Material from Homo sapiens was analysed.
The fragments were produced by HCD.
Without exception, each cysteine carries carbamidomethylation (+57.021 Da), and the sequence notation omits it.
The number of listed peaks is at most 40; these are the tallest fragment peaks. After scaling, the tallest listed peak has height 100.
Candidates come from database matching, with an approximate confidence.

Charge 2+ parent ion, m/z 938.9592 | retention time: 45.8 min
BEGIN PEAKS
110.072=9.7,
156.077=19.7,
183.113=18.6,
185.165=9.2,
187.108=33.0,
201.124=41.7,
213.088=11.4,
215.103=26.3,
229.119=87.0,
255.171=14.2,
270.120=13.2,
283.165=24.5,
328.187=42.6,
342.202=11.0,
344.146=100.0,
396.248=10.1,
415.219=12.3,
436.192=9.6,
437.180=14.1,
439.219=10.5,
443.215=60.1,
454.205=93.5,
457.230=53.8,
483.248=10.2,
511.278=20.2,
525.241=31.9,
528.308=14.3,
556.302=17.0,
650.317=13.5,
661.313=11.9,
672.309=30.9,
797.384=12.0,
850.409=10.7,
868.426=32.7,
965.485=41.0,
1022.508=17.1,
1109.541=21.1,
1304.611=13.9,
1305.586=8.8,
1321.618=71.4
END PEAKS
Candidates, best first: {"LDLDVPDSGPPVFAPSNH": "99%"}
Elemental formula: C84H125N21O28
Theoretical neutral mass: 1875.9003 Da
Precursor error: +1.9 ppm
Intensity explained: 84%
Bond coverage: 13 of 17
Neutral mass: 1875.904 Da
Peak identities: y1 (156.08), y2 (270.12), y4 (454.21), y5 (525.24), y6 (672.31), y8 (868.43), y9 (965.49), y9++ (483.25), y10 (1022.51), y11 (1109.54), y13 (1321.62), y13++ (661.31), b2 (229.12), b3 (342.20), b4 (457.23), b5 (556.30), y4-H2O (436.19), y4-NH3 (437.18), b4-H2O (439.22), a2 (201.12), int. DV-CO (187.11), int. PD (213.09), int. DV (215.10), int. LDV (328.19), int. DLD (344.15), int. DLDV (443.22), imm. H (110.07)